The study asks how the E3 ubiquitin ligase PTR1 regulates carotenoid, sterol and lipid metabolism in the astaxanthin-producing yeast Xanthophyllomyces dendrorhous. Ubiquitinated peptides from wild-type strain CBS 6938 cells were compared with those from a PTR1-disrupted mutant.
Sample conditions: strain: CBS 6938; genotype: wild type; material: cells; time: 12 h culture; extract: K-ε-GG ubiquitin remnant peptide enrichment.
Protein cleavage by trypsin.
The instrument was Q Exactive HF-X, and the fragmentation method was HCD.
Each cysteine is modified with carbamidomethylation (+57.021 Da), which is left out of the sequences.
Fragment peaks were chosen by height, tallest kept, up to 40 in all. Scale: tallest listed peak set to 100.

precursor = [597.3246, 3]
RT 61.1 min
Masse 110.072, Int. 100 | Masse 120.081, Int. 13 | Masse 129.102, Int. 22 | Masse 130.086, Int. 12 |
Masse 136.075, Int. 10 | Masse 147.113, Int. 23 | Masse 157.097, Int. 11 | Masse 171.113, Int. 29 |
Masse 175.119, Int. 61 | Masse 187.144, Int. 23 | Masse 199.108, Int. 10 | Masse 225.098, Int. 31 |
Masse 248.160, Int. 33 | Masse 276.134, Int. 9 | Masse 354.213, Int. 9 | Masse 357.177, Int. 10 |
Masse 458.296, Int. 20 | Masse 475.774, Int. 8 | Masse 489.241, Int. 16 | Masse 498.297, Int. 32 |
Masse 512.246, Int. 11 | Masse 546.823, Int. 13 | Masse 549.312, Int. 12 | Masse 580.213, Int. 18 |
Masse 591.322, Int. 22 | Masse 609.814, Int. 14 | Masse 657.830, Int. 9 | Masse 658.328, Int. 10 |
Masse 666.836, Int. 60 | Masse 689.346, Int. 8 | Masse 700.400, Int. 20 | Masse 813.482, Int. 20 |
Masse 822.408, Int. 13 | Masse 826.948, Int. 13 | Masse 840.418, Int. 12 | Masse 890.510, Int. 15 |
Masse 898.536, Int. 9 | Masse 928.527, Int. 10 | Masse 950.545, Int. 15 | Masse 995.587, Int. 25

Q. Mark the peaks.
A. 147.11 is y1; 248.16 is y2; 458.30 is y4; 700.40 is y6; 813.48 is y7; 950.55 is y8; 475.77 is y8++; 826.95 is y15++; 225.10 is b2; 512.25 is b5; 840.42 is b8; 489.24 is b9++; 609.81 is b11++; 666.84 is b12++; 129.10 is y1-H2O; 130.09 is y1-NH3; 822.41 is b8-H2O; 657.83 is b12-H2O++; 658.33 is b12-NH3++; 591.32 is parent-H2O+++; 110.07 is imm H

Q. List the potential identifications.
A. HSSSLLSQHLQNPLTK (99%)

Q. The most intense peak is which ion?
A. What appears at m/z 110.072 is imm H, namely the immonium ion of histidine.

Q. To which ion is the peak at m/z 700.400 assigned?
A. The peak at m/z 700.400 is assigned to y6, which represents the last 6 residues (QNPLTK), charge 1+.